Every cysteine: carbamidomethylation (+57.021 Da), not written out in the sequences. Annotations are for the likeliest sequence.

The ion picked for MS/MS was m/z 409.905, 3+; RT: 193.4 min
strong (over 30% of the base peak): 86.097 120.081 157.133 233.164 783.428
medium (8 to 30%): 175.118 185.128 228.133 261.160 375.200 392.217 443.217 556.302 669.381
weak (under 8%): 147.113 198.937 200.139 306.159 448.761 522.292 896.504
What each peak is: 175.118 = y1 +R | 306.159 = y2 +M | 443.217 = y3 +H | 556.302 = y4 +L | 669.381 = y5 +L | 783.428 = y6 +N | 392.217 = y6^2 | 896.504 = y7 +I | 448.761 = y7^2 | 522.292 = y8^2 +F | 185.128 = b2 +AL | 157.133 = a2 | 200.139 = internal IN-CO | 228.133 = internal IN | 233.164 = internal LF-CO | 261.160 = internal LF | 375.200 = internal FIN | 86.097 = immonium L/I | 120.081 = immonium F
Matches:
1. ALFINLLHMR | 99%
Theoretical neutral mass: 1226.6958 Da
Bond coverage: 8 of 9
Protein: Chromosome partitioning protein ParA (PP_0693, Q88Q05)
Species: Pseudomonas putida
Precursor neutral mass: 1226.693 Da
Residues the ladder does not order: A1-L2

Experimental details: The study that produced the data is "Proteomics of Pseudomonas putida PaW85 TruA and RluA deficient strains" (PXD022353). The specimen is from Pseudomonas putida KT2440. Sample details: strain: PaW85 (KT2440 isogenic); material: whole cells; genotype: wild type; medium: M9 glucose + casamino acids; time: mid-log phase. Proteolysis was carried out with trypsin. The instrument used was LTQ Orbitrap XL.